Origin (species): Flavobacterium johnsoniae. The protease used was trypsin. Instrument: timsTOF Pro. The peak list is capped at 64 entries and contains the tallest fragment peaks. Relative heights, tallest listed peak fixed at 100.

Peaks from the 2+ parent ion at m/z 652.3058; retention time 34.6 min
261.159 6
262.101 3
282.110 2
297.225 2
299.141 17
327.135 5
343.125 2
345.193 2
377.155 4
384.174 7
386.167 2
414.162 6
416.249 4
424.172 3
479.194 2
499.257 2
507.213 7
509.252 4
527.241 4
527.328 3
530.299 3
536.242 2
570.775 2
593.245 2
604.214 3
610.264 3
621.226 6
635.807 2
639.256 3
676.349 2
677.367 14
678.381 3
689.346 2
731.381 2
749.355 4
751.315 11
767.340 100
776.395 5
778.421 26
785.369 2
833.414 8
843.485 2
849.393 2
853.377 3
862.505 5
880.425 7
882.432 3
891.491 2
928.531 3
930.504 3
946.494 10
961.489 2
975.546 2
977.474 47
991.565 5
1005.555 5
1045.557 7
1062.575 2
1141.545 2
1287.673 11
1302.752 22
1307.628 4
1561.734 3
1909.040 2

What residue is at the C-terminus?
Lysine, i.e. K.

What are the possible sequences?
YYPIPYDMNK (0.99)

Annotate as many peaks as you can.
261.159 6 y2
262.101 3 none
282.110 2 none
297.225 2 none
299.141 17 a2
327.135 5 b2
343.125 2 none
345.193 2 none
377.155 4 none
384.174 7 y6^2+
386.167 2 none
414.162 6 none
416.249 4 none
424.172 3 none
479.194 2 none
499.257 2 none
507.213 7 none
509.252 4 none
527.241 4 none
527.328 3 none
530.299 3 none
536.242 2 none
570.775 2 y9^2+
593.245 2 none
604.214 3 none
610.264 3 none
621.226 6 none
635.807 2 none
639.256 3 none
676.349 2 none
677.367 14 none
678.381 3 none
689.346 2 none
731.381 2 none
749.355 4 none
751.315 11 none
767.340 100 y6
776.395 5 none
778.421 26 none
785.369 2 none
833.414 8 none
843.485 2 none
849.393 2 none
853.377 3 none
862.505 5 none
880.425 7 y7
882.432 3 none
891.491 2 none
928.531 3 none
930.504 3 none
946.494 10 none
961.489 2 none
975.546 2 none
977.474 47 y8
991.565 5 none
1005.555 5 none
1045.557 7 none
1062.575 2 none
1141.545 2 none
1287.673 11 none
1302.752 22 none
1307.628 4 none
1561.734 3 none
1909.040 2 none

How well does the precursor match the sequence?
The calculated m/z equals 652.3050; accordingly, the error equals +1.2 ppm.

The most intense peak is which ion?
The ion y6 accounts for m/z 767.340: the last 6 residues (PYDMNK), charge 1+.